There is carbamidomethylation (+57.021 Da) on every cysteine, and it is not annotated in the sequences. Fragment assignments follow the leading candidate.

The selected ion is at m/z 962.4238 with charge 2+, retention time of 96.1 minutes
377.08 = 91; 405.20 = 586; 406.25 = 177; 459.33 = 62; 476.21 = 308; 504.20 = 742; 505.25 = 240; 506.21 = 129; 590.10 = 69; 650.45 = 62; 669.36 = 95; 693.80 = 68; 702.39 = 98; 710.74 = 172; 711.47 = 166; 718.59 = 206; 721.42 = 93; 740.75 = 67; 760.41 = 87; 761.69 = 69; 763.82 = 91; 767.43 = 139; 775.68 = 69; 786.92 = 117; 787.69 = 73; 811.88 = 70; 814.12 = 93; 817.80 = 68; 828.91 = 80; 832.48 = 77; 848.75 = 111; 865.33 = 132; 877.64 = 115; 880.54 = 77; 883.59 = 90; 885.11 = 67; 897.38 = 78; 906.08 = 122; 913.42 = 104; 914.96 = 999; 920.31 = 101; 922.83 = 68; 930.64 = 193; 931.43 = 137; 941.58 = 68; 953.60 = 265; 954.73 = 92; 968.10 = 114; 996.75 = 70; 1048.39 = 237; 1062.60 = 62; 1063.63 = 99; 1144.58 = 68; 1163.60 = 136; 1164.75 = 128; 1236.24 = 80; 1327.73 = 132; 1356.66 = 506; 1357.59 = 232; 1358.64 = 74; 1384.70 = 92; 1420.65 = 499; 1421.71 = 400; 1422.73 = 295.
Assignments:
1420.65	y11
710.74	y11++
760.41	y12++
405.20	b3
504.20	b4
377.08	a3
476.21	a4
1048.39	y8 or b9
953.60	prec-H2O++
406.25	b3 13C
505.25	b4 13C
1421.71	y11 13C
Peptide matches: {"CPFVPQM[Oxidation]GDEVYYFR": 0.60}

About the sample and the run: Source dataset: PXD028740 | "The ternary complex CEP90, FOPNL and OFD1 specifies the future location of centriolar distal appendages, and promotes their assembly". Organism(s): Homo sapiens. Recorded for this sample: strain: HEK293 Flp-In T-REx; material: centrosome-nucleus complexes; extract: streptavidin pull-down (BioID). Cleavage enzyme: trypsin. Mass spectrometer Orbitrap Fusion, fragmentation CID. Fragment m/z values are accurate only to about 0.5.